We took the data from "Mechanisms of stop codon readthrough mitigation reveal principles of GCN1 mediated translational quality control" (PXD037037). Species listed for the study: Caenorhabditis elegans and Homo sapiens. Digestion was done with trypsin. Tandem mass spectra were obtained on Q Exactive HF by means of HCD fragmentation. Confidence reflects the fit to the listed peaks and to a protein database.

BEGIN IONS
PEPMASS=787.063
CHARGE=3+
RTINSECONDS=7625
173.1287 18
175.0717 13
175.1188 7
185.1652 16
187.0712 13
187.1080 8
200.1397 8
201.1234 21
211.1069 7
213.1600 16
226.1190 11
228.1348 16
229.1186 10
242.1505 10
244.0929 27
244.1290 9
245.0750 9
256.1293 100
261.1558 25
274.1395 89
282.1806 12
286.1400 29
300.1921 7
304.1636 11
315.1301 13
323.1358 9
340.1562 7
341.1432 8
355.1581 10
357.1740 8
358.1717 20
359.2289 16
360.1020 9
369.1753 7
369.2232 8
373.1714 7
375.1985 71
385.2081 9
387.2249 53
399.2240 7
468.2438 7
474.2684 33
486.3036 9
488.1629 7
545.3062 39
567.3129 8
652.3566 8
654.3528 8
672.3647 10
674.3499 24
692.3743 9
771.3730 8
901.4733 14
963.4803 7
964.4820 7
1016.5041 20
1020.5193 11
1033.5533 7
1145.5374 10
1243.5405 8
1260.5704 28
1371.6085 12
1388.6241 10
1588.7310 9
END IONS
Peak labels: y2+ +NK (261.1558), y3+ +N (375.1985), y4+ +V (474.2684), y5+ +A (545.3062), y6+ +E (674.3499), y8+ +LN (901.4733), y9+ +D (1016.5041), y10+ +E (1145.5374), y11+ +D (1260.5704), y12+ +Q (1388.6241), y14+ +SL (1588.7310), b2+ +SS (175.0717), b3+ +V (274.1395), b4+ +I (387.2249), b7+ +VGE (672.3647), y2-NH3+ (244.1290), y3-NH3+ (358.1717), y7-NH3+ (771.3730), y11-NH3+ (1243.5405), y12-NH3+ (1371.6085), b3-H2O+ (256.1293), b7-H2O+ (654.3528), a4+ (359.2289), int(SL-CO) (173.1287), int(VI-CO) (185.1652), int(GE) (187.0712), int(SV) (187.1080), int(LN-CO) (200.1397), int(SL) (201.1234), int(EV-H2O) (211.1069), int(VI) (213.1600), int(LN) (228.1348), int(EV) (229.1186), int(LQ) (242.1505), int(QD) (244.0929), int(DE) (245.0750), int(SVI-H2O) (282.1806), int(VGE) (286.1400), int(SVI) (300.1921), int(NEA) (315.1301), int(LQD) (357.1740), int(DED) (360.1020), int(GEVS) (373.1714), int(VGEV) (385.2081), int(IVGE) (399.2240), int(QDED) (488.1629)
Candidate peptides:
- SSVIVGEVSLQDEDLNEAVNNK - almost certain, 99%
PTMs: none
Formula: C98H163N27O40
Theoretical neutral mass: 2358.1551 Da
Bond coverage: 15 of 21
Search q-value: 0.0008
Taxon: Caenorhabditis elegans
Neutral mass: 2358.167 Da
Order taken from the database: V5-E7, S9-L10, L15-N16, N21-K22